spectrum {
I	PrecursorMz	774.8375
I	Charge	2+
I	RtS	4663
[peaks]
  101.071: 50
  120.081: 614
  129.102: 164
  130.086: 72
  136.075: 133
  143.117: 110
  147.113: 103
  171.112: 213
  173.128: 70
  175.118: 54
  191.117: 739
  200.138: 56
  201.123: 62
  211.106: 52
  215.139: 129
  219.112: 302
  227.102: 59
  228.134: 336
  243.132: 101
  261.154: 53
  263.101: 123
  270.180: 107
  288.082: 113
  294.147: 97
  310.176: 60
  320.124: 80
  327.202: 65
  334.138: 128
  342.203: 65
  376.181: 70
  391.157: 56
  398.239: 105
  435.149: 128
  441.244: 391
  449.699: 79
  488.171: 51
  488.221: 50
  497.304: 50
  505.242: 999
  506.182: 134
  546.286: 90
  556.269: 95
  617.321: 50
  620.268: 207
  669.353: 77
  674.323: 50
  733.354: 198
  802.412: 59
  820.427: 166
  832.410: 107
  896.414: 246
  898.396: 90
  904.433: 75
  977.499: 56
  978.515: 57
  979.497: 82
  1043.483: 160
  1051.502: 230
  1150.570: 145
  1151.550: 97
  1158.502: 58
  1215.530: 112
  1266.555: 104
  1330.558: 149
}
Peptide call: AFDGDFYLDPNM[Oxidation]K (prob. 0.99)
Modified residues: oxidation on M12
Chemical formula: C70H97N15O23S
Theoretical neutral mass: 1547.6602 Da
Error: +0.1 ppm
Cleavages seen: 10 of 12
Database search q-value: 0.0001
Protein's organism: Marchantia polymorpha
Residues the ladder does not order: A1-F2, P10-N11
Interpreted peaks:
y4 505.24
a2 191.12
immonium F 120.08
y4-CH4SO 441.24
b2 219.11
y7 896.41
y5 620.27
y6 733.35
y1-H2O 129.10
y8 1043.48
y11 1330.56
b5 506.18
immonium Y 136.08
internal FDGD 435.15
b3 334.14
internal FD 263.10
internal DGD 288.08
y10 1215.53
y11-CH4SO 1266.56
y1 147.11
y2 294.15
y5-CH4SO 556.27
internal FDG 320.12
y6-CH4SO 669.35
y1-NH3 130.09
y9 1158.50
b4 391.16
b5-H2O 488.17

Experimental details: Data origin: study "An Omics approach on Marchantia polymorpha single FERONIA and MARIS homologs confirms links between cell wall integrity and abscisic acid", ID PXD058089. The sample is from Marchantia polymorpha. Sample conditions: run type: fraction series; material: thallus with rhizoids; pooled conditions: Tak-1, Tak-2, Mpfer-1, Mpmri-1; extract: strong cation exchange fractionation; fraction: SCX fraction 5. Proteolysis was carried out with trypsin. For these measurements the instrument was Q Exactive Plus and fragmentation was done by HCD.